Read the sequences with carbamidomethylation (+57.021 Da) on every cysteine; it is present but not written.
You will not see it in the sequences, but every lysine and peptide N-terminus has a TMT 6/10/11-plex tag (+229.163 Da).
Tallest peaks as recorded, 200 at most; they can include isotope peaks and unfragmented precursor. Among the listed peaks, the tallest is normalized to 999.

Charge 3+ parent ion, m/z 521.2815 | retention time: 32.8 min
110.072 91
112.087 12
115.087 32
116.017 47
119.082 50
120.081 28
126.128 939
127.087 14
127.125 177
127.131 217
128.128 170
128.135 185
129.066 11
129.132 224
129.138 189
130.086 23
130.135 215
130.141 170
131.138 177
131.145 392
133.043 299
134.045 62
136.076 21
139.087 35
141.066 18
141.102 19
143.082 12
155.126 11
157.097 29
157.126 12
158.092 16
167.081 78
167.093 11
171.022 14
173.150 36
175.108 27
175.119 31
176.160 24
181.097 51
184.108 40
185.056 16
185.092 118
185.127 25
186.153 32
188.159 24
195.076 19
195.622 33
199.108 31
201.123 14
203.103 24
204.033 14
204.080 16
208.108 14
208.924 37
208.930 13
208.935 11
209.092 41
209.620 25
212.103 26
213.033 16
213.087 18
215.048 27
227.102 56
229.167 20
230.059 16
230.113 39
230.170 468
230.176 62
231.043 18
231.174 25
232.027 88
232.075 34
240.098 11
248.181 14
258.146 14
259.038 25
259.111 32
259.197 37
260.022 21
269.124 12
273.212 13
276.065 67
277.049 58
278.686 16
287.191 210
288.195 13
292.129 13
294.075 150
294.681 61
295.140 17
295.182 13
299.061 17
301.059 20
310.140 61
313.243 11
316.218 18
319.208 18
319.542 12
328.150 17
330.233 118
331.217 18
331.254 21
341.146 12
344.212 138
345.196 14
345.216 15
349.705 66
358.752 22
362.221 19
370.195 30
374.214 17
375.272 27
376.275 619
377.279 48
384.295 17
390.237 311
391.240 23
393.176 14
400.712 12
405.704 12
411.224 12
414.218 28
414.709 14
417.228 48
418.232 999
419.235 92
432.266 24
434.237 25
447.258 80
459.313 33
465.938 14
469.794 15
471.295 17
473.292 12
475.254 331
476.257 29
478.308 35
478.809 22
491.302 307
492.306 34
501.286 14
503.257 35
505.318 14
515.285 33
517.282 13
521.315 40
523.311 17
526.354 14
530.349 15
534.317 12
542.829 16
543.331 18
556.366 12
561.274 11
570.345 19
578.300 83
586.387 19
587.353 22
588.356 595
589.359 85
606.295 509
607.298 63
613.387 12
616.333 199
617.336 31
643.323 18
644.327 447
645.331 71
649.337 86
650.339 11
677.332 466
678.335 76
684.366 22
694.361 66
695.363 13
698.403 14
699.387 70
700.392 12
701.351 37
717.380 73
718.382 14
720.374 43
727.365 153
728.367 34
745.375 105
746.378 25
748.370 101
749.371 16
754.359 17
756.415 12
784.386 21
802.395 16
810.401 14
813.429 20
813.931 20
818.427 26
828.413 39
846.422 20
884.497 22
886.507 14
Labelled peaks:
  376.275 y1
  491.302 y2
  588.356 y3
  294.681 y3^2
  287.191 b1
  418.232 b2
  515.285 b3
  644.327 b4
  745.375 b5
  846.422 b6
  473.292 y2-18
  570.345 y3-18
  698.403 y4-18
  699.387 y4-17
  349.705 y4-18^2
  727.365 b5-18
  828.413 b6-18
  259.197 a1
  390.237 a2
  616.333 a4
  717.380 a5
  818.427 a6
  175.108 int(TT-28)
  185.092 int(PD-28)
  199.108 int(PE-28)
  203.103 int(TT)
  209.092 int(PE-18)
  212.103 int(TQ-18)
  213.087 int(PD)
  227.102 int(PE)
  230.113 int(TQ)
  310.140 int(PET-18)
  328.150 int(PET)
  341.146 int(QPD)
  230.170 cleaved tag
  126.128 reporter
  127.125 reporter
  127.131 reporter
  128.128 reporter
  128.135 reporter
  129.132 reporter
  129.138 reporter
  130.135 reporter
  130.141 reporter
  131.138 reporter
  131.145 reporter
  231.174 cleaved tag+i
  288.195 b1+i
  295.182 y3^2+i
  377.279 y1+i
  391.240 a2+i
  419.235 b2+i
  492.306 y2+i
  589.359 y3+i
  617.336 a4+i
  645.331 b4+i
  700.392 y4-17+i
  718.382 a5+i
  728.367 b5-18+i
  746.378 b5+i
Peptide candidates:
1) GMPETTQPDK (99%)
PTMs: only the fixed ones | Chemical formula: C61[13C]8H114N14[15N]2O22S | Precursor error: +0.2 ppm | Explained intensity: 62% | Backbone bonds with an ion: 9 of 9 | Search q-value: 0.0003 | Protein's organism: Homo sapiens | Precursor neutral mass: 1560.823 Da | Residues whose order the peaks leave open: none

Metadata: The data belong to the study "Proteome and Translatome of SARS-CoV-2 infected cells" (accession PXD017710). The sample originates from Homo sapiens. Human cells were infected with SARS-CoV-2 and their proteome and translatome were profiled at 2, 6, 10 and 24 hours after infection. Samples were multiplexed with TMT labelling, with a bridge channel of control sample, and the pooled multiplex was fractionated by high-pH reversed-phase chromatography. The protein sample was treated with trypsin for digestion. Which instrument and fragmentation? Q Exactive HF and HCD.